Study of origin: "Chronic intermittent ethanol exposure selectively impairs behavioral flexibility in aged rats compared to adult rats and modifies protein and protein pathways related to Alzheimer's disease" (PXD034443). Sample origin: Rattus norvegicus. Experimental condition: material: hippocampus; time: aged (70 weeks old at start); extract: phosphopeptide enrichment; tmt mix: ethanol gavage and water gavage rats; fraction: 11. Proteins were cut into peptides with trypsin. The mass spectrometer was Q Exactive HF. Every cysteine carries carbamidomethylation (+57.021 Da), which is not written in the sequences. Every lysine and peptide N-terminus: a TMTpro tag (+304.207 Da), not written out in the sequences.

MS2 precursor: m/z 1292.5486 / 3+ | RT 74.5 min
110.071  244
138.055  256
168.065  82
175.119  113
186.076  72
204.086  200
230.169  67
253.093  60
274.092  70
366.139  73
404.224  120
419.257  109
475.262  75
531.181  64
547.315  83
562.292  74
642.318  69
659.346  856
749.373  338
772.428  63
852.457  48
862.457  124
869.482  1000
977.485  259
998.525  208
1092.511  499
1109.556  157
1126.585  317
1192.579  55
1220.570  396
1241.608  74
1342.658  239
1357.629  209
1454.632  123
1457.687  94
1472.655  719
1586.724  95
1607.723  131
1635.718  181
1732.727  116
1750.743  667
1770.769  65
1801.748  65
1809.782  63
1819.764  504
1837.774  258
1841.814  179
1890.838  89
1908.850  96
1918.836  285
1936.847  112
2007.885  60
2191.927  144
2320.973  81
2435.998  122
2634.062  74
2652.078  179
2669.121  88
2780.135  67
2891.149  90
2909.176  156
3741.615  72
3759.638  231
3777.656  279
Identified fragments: y1 +R = 175.119 | y4 +GAT = 404.224 | y5 +A = 475.262 | y6 +S = 562.292 | y7 +P = 659.346 | y8 +L = 772.428 | y9 +P = 869.482 | y10 +E = 998.525 | y11 +Q = 1126.585 | y12 +D = 1241.608 | y13 +T = 1342.658 | y14 +D = 1457.687 | y15 +E = 1586.724 | b1 +N = 419.257 | b2 +Q = 547.315 | b4 +SD = 749.373 | b5 +L = 862.457 | b6 +D = 977.485 | b7 +D = 1092.511 | b8 +Q = 1220.570 | b9 +H = 1357.629 | b10 +D = 1472.655 | b11 +Y = 1635.718 | b12 +D = 1750.743 | b13 +S = 1837.774 | b14 +V = 1936.847 | b15 +A = 2007.885 | y7-NH3 = 642.318 | y9-NH3 = 852.457 | y11-NH3 = 1109.556 | y17-H3PO4 = 1770.769 | y18-H3PO4 = 1841.814 | b10-H2O = 1454.632 | b12-H2O = 1732.727 | b13-H2O = 1819.764 | b14-H2O = 1918.836 | b17-H3PO4 = 2191.927 | b18-H3PO4 = 2320.973 | b19-H3PO4 = 2435.998 | b21-H3PO4 = 2652.078 | b22-H3PO4 = 2780.135 | b23-H3PO4 = 2909.176 | a8 = 1192.579 | a11 = 1607.723 | a13 = 1809.782 | a14 = 1908.850 | HD internal = 253.093 | HDYD internal = 531.181 | immonium H = 110.071
Best match: NQSDLDDQHDYDSVAS[+79.9663]DEDTDQEPLPSAGATR
Match probability: 99%
Elemental formula: C148[13C]7H237N42[15N]2O70P; Mass error: -0.3 ppm; Bonds covered: 27 of 31; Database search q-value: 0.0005; From protein: ARF GTPase-activating protein GIT1 (Git1, Q9Z272); Measured neutral mass: 3874.624 Da; Order taken from the database: S3-D4, S16-D17, G29-T31